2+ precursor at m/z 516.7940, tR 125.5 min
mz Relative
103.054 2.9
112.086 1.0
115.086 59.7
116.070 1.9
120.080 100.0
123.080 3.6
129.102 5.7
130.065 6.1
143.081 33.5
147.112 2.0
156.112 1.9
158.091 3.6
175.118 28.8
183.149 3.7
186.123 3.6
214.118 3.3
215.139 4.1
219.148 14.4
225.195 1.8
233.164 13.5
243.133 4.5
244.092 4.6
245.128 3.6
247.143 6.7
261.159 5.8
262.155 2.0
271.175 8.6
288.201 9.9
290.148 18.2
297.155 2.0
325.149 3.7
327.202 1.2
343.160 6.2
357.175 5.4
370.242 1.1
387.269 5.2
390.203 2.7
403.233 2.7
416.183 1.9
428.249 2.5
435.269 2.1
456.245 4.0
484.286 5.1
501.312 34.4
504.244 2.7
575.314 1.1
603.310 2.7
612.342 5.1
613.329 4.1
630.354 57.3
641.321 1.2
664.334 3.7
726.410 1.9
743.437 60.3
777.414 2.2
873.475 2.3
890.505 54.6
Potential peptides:
- [Carbamyl]-VFLENVIR (90%)
Modifications: carbamylation on the N-terminus | Elemental formula: C47H77N13O13 | Error: -2.8 ppm | Share of listed intensity explained: 88% | Source protein: Histone H4 (H4C1, P62805) | Protein's organism: Homo sapiens
Explained peaks: y1+ +R at 175.12 | y2+ +I at 288.20 | y3+ +V at 387.27 | y4+ +N at 501.31 | y5+ +E at 630.35 | y6+ +L at 743.44 | y7+ +F at 890.51 | b1+ +[Carbamyl]-V at 143.08 | b2+ +F at 290.15 | b3+ +L at 403.23 | y1-NH3+ at 158.09 | y2-NH3+ at 271.18 | y3-NH3+ at 370.24 | y4-NH3+ at 484.29 | y5-H2O+ at 612.34 | y5-NH3+ at 613.33 | y6-NH3+ at 726.41 | y7-NH3+ at 873.48 | a1+ at 115.09 | a2+ at 262.16 | internal NV-CO at 186.12 | internal NV at 214.12 | internal LE-CO at 215.14 | internal FL-CO at 233.16 | internal LE at 243.13 | internal EN at 244.09 | internal FL at 261.16 | internal ENV-H2O at 325.15 | internal NVI at 327.20 | internal ENV at 343.16 | internal LEN at 357.18 | internal FLE at 390.20 | internal LENV at 456.25 | internal FLEN at 504.24 | imm(R-NH3) at 112.09 | imm(F) at 120.08

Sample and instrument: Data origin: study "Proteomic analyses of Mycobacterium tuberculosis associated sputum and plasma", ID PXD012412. Species in the dataset: Mycobacterium tuberculosis and Homo sapiens. Proteomic survey of sputum and blood plasma from people with active tuberculosis, latent tuberculosis and healthy individuals, aiming to find biomarkers that distinguish infection outcomes. Recorded for this sample: extract: FASP tryptic digest. Proteolytic enzyme: trypsin. Spectra were acquired by HCD fragmentation; the instrument was Q Exactive.